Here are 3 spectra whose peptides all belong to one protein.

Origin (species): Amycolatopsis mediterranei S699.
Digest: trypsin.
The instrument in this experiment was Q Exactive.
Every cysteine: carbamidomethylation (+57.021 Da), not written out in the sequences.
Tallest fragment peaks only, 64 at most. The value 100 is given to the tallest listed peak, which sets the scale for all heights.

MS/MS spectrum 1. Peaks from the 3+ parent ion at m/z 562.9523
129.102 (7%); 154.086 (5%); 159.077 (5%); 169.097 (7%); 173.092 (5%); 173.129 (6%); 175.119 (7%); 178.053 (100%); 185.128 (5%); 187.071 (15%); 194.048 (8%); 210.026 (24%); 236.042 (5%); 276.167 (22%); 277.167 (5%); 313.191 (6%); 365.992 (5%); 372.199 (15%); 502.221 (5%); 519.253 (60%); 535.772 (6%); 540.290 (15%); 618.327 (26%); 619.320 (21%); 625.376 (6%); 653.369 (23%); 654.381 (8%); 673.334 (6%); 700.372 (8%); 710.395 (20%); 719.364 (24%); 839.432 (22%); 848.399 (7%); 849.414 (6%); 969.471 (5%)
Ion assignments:
- 175.119: y1 +R
- 276.167: y2 +T
- 519.253: y4 +NE
- 618.327: y5 +V
- 719.364: y6 +T
- 848.399: y7 +E
- 372.199: b3 +SQR
- 540.290: b5 +PA
- 653.369: b6 +L
- 710.395: b7 +G
- 839.432: b8 +E
- 502.221: y4-NH3
- 625.376: a6
- 159.077: GE-CO internal
- 169.097: PA internal
- 185.128: AL internal
- 187.071: GE internal
Suggested sequence: SQRPALGEETVNETR
P(correct): 99%
Close rivals: none

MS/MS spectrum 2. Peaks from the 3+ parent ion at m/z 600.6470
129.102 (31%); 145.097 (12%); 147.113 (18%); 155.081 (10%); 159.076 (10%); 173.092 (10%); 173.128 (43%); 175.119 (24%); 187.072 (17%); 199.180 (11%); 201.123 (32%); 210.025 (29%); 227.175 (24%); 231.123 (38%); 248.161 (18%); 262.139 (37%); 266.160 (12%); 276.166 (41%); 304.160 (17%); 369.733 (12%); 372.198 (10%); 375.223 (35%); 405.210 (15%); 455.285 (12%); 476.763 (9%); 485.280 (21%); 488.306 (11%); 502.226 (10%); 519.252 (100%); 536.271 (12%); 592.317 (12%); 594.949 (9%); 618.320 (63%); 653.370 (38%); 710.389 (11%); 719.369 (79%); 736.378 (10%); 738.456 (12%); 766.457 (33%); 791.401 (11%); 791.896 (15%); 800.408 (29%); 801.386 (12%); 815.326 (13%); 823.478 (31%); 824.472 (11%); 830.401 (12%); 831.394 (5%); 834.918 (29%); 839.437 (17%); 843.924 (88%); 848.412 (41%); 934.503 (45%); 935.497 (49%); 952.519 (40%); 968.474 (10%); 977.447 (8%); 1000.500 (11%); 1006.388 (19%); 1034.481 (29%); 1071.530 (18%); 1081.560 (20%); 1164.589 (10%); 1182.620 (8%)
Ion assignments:
- 175.119: y1 +R
- 276.166: y2 +T
- 405.210: y3 +E
- 519.252: y4 +N
- 618.320: y5 +V
- 719.369: y6 +T
- 848.412: y7 +E
- 977.447: y8 +E
- 1034.481: y9 +G
- 736.378: y13++
- 800.408: y14++ +Q
- 843.924: y15++ +S
- 201.123: b2 +IS
- 485.280: b4 +QR
- 653.370: b6 +PA
- 766.457: b7 +L
- 823.478: b8 +G
- 952.519: b9 +E
- 476.763: b9++
- 1081.560: b10 +E
- 1182.620: b11 +T
- 502.226: y4-NH3
- 830.401: y7-H2O
- 791.401: y14-H2O++
- 791.896: y14-NH3++
- 834.918: y15-H2O++
- 934.503: b9-H2O
- 935.497: b9-NH3
- 173.128: a2
- 159.076: GE-CO internal
- 187.072: GE internal
- 372.198: SQR internal
Suggested sequence: ISQRPALGEETVNETR
P(correct): 99%
Close rivals: none

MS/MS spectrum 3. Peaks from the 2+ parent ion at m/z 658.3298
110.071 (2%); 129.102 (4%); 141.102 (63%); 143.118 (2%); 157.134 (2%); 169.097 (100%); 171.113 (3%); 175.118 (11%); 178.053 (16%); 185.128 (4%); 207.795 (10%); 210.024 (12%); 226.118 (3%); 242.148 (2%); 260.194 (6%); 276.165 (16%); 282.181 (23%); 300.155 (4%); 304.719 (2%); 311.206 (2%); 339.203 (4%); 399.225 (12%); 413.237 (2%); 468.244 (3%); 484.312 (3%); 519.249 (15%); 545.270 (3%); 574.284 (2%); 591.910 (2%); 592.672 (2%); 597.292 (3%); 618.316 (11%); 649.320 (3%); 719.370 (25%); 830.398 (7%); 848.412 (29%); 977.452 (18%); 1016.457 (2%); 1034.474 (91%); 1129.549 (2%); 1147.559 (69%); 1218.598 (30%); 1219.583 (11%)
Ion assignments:
- 175.118: y1 +R
- 276.165: y2 +T
- 519.249: y4 +NE
- 618.316: y5 +V
- 719.370: y6 +T
- 848.412: y7 +E
- 977.452: y8 +E
- 1034.474: y9 +G
- 1147.559: y10 +L
- 574.284: y10++
- 1218.598: y11 +A
- 169.097: b2 +PA
- 282.181: b3 +L
- 339.203: b4 +G
- 468.244: b5 +E
- 597.292: b6 +E
- 830.398: y7-H2O
- 1016.457: y9-H2O
- 1129.549: y10-H2O
- 141.102: a2
- 311.206: a4
- 649.320: p-H2O++
- 143.118: LG-CO internal
- 157.134: AL-CO internal
- 171.113: LG internal
- 185.128: AL internal
- 242.148: ALG internal
- 300.155: LGE internal
Suggested sequence: PALGEETVNETR
P(correct): 99%
Close rivals: none

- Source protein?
  DNA-directed RNA polymerase subunit alpha (rpoA, A0A9R0NRB7).

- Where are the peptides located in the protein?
  ISQRPALGEETVNETR (3-18), SQRPALGEETVNETR (4-18), PALGEETVNETR (7-18).

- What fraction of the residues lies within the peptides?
  16 of its 356 residues (4%).